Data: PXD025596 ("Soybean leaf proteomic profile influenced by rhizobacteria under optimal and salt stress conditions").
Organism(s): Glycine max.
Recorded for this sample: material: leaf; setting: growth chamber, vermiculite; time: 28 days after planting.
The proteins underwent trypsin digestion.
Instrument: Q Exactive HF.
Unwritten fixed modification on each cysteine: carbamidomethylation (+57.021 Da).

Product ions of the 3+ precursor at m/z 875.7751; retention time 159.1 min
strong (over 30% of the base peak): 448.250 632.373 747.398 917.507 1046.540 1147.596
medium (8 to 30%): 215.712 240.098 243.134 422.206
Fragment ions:
- 448.250: y(4)
- 632.373: y(6)
- 747.398: y(7)
- 917.507: y(9)
- 1046.540: y(10)
- 1147.596: y(11)
- 240.098: b(2)-H2O
- 243.134: internal LE
Proposed sequence: EQVTLLEYSMNAVTEGIDAIATTR 90%
PTMs: none
Monoisotopic mass: 2624.3003 Da
Bonds covered: 6 of 23
Source protein: 2-isopropylmalate synthase (LOC100788955, K7LM62)
Residues: 527-550
Precursor neutral mass: 2624.303 Da